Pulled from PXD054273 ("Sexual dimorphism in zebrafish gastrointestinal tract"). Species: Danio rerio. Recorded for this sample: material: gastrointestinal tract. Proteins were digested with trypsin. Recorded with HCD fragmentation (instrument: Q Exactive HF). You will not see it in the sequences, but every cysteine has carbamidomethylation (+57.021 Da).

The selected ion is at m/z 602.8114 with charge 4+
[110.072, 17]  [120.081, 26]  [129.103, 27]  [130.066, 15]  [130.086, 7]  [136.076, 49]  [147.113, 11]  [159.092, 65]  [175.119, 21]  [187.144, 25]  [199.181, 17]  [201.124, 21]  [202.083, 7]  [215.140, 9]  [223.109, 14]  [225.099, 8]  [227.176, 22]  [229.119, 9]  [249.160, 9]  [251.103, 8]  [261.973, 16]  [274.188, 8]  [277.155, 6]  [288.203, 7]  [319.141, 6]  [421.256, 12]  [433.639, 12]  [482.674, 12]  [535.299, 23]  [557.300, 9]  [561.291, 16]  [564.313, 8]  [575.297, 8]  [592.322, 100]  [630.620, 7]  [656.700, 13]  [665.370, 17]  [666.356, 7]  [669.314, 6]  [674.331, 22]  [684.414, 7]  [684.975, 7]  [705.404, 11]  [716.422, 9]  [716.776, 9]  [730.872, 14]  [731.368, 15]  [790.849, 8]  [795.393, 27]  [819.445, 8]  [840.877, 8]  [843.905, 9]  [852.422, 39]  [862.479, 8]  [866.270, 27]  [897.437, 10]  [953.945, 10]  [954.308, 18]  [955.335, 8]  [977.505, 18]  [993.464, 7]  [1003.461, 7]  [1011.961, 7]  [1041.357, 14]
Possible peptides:
  KINNSPQNWHQLENIGNFVR (confidence 99%)
Mods: none | Monoisotopic mass: 2407.2145 Da | Error: +0.8 ppm | Matched intensity: 44% | Backbone bonds with an ion: 10 of 19 | Protein's organism: Danio rerio | Measured neutral mass: 2407.216 Da
Identified fragments:
[110.072, 17][Imm-H]  [120.081, 26][Imm-F]  [129.103, 27][?]  [130.066, 15][?]  [130.086, 7][?]  [136.076, 49][?]  [147.113, 11][?]  [159.092, 65][Imm-W]  [175.119, 21][y1]  [187.144, 25][?]  [199.181, 17][?]  [201.124, 21][?]  [202.083, 7][int. NS]  [215.140, 9][?]  [223.109, 14][?]  [225.099, 8][?]  [227.176, 22][?]  [229.119, 9][?]  [249.160, 9][?]  [251.103, 8][?]  [261.973, 16][?]  [274.188, 8][y2]  [277.155, 6][?]  [288.203, 7][?]  [319.141, 6][int. GNF]  [421.256, 12][y3]  [433.639, 12][?]  [482.674, 12][?]  [535.299, 23][y4]  [557.300, 9][b5]  [561.291, 16][?]  [564.313, 8][?]  [575.297, 8][y5-NH3]  [592.322, 100][y5]  [630.620, 7][?]  [656.700, 13][?]  [665.370, 17][?]  [666.356, 7][?]  [669.314, 6][?]  [674.331, 22][b11^2]  [684.414, 7][?]  [684.975, 7][?]  [705.404, 11][y6]  [716.422, 9][?]  [716.776, 9][?]  [730.872, 14][b12^2]  [731.368, 15][b12^2+i]  [790.849, 8][?]  [795.393, 27][b13^2]  [819.445, 8][y7]  [840.877, 8][?]  [843.905, 9][b14-NH3^2]  [852.422, 39][b14^2]  [862.479, 8][?]  [866.270, 27][?]  [897.437, 10][?]  [953.945, 10][?]  [954.308, 18][?]  [955.335, 8][?]  [977.505, 18][?]  [993.464, 7][?]  [1003.461, 7][?]  [1011.961, 7][?]  [1041.357, 14][?]